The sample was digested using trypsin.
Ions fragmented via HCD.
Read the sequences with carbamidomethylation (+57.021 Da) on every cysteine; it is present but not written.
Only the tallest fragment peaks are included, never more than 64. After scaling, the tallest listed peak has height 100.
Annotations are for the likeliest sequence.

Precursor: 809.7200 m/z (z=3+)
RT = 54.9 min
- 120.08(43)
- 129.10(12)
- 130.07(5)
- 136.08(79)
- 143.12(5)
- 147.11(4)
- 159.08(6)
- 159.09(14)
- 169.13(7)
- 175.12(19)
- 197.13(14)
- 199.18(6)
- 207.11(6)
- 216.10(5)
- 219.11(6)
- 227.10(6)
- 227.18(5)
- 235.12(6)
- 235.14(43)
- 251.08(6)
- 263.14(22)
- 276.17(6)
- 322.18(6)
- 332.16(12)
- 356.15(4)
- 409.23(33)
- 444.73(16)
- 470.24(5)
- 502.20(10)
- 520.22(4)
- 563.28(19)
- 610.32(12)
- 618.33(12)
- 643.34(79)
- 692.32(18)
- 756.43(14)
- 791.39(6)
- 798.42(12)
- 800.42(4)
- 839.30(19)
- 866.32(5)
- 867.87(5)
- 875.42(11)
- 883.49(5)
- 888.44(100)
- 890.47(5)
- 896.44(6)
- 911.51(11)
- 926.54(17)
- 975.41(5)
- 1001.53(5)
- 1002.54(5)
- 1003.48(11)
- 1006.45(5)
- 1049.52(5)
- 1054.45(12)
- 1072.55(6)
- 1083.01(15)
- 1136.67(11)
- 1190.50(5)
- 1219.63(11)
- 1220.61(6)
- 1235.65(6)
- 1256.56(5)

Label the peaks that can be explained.
| m/z | ion |
|---|---|
| 175.12 | y1 +R |
| 276.17 | y2 +T |
| 563.28 | y5 +GTE |
| 692.32 | y6 +E |
| 791.39 | y7 +V |
| 888.44 | y8 +P |
| 444.73 | y8++ |
| 1001.53 | y9 +L |
| 1072.55 | y10 +A |
| 1219.63 | y11 +F |
| 610.32 | y11++ |
| 875.42 | b8 |
| 1006.45 | b9 +M |
| 1190.50 | b11-H2O |
| 120.08 | immonium F |

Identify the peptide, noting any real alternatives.
VDGETM(ox)IIMDSFALPVEGTETR (good, 85%); VDGETMIIM(ox)DSFALPVEGTETR (speculative, 15%)

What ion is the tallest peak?
That peak, m/z 888.44, is y8: the last 8 residues (PVEGTETR), charge 1+.

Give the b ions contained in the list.
b8 and b9.